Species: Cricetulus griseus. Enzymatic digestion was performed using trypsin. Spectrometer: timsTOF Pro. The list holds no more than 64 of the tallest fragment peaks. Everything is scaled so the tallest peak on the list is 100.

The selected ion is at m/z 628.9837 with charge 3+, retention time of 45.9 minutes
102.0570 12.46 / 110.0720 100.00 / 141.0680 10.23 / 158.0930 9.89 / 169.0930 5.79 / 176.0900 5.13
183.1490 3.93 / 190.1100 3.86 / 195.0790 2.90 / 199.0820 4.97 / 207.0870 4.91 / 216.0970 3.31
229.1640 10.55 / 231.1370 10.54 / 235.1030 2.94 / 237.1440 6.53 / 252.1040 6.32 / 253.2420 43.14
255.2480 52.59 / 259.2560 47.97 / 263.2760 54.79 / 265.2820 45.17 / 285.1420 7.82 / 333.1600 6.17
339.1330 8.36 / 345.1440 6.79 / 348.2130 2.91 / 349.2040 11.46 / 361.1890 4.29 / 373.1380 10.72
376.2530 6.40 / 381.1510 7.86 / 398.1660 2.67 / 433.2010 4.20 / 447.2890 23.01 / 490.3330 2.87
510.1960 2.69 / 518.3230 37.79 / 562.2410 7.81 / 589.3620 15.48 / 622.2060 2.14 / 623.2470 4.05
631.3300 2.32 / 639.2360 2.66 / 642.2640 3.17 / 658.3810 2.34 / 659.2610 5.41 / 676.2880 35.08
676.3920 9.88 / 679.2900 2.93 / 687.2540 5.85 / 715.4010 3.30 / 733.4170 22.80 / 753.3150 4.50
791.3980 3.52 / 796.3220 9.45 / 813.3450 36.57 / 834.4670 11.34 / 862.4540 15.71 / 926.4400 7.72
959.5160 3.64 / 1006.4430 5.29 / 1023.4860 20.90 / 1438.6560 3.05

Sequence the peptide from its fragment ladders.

At charge 3+, a precursor m/z of 628.9837 gives a neutral mass of 1883.929 Da.

The y series goes from the C-terminus, and its starting value is water plus a proton (19.018):
y(n) 433.2010: +414.1832 = a gap, left open
y(n) 562.2410: +129.0400 = E
y(n) 676.2880: +114.0470 = N
y(n) 813.3450: +137.0570 = H
y(n) 926.4400: +113.0950 = L/I
y(n) 1023.4860: +97.0460 = P
y(n) 1438.6560: +415.1700 = a gap, left open
Between the last y ion and the whole peptide (MH+): 446.28 = a mass that would fit A + A, after taking off the terminal +304.21

b ions in order from the N-terminus, measured from a proton (1.007):
b1 376.2530: +375.2457 = A with the terminal +304.21
b2 447.2890: +71.0360 = A
b3 518.3230: +71.0340 = A
b4 589.3620: +71.0390 = A
b5 676.3920: +87.0300 = S
b6 733.4170: +57.0250 = G
b7 862.4540: +129.0370 = E
b8 959.5160: +97.0620 = P

These steps get as far as [TMTpro]-AAAASGEPLHNE[414.1832 Da], leaving the gaps open. Mass does not tell L from I, so L stands for either.

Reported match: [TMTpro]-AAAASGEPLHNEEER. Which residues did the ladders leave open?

EER weighs 414.186, for the gap of 414.1832.
Whole peptide: calculated 1883.930 Da, measured 1883.929.

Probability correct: 99%
Fragment ions:
| m/z | ion |
|---|---|
| 433.2010 | y3 |
| 562.2410 | y4 |
| 676.2880 | y5 |
| 813.3450 | y6 |
| 926.4400 | y7 |
| 1023.4860 | y8 |
| 1438.6560 | y13 |
| 376.2530 | b1 |
| 447.2890 | b2 |
| 518.3230 | b3 |
| 589.3620 | b4 |
| 676.3920 | b5 |
| 733.4170 | b6 |
| 862.4540 | b7 |
| 959.5160 | b8 |
| 791.3980 | b13^2+ |
| 158.0930 | y1-NH3 |
| 659.2610 | y5-NH3 |
| 796.3220 | y6-NH3 |
| 398.1660 | y6-H2O^2+ |
| 1006.4430 | y8-NH3 |
| 658.3810 | b5-H2O |
| 715.4010 | b6-H2O |
| 490.3330 | a3 |
| 834.4670 | a7 |
| 216.0970 | ASG internal |
| 373.1380 | NEE internal |
| 381.1510 | HNE internal |
| 510.1960 | HNEE internal |
| 110.0720 | imm. H |